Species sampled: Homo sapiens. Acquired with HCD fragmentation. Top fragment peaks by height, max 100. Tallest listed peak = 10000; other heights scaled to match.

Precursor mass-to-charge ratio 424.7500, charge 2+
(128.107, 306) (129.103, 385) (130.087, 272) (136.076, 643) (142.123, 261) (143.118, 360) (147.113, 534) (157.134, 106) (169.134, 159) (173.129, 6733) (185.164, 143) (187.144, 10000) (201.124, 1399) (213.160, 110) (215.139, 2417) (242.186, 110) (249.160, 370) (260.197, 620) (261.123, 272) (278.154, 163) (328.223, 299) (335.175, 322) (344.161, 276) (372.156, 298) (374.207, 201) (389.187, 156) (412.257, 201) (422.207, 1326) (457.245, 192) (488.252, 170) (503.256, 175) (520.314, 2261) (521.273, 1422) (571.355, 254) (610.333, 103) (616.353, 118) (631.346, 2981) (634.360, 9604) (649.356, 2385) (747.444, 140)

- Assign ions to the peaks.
  129.10 = y1-H2O | 130.09 = y1-NH3 | 147.11 = y1 | 185.16 = int(LV-CO) | 187.14 = a2 | 213.16 = int(LV) | 215.14 = b2 | 278.15 = y2 | 328.22 = b3 | 335.18 = y3 | 422.21 = y4 | 521.27 = y5 | 616.35 = y6-H2O | 634.36 = y6 | 747.44 = y7

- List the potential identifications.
  TILVSGMK
Match confidence: 99%
Other contenders: none

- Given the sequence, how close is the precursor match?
  Expected m/z 424.7491; deviation +2.0 ppm.

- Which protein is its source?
  Nuclear pore membrane glycoprotein 210 (NUP210, Q8TEM1), residues 205 to 212.

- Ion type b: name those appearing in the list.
  b2 and b3.

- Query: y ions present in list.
  y1, y2, y3, y4, y5, y6 and y7.